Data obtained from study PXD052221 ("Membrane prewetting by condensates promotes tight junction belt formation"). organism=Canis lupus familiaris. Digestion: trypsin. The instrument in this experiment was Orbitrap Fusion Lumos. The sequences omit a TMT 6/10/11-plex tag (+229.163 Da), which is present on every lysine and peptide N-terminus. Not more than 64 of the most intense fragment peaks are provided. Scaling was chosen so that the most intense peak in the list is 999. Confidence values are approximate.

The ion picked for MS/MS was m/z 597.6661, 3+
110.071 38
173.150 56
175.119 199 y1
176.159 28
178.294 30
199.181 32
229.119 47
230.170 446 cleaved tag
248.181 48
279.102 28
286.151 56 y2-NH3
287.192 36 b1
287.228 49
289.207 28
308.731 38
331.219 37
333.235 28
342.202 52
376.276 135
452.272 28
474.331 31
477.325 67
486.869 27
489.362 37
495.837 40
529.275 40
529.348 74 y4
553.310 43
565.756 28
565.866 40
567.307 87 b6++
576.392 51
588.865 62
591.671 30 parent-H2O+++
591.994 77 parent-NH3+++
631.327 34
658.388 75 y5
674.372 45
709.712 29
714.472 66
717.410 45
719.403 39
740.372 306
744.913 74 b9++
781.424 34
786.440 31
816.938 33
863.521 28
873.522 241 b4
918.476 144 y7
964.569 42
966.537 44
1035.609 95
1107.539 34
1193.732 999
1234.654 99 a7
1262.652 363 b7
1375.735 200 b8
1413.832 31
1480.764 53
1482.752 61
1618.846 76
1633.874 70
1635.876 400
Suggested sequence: GKNDMEEIIQR 99%
Formula: C70[13C]8H133N19[15N]2O24S | Calculated mass: 1789.9762 Da | Mass error: +0.1 ppm | Matched intensity: 37% | Cleavages seen: 7 of 10 | Stretches of unproven order: K2-D4, M5-E6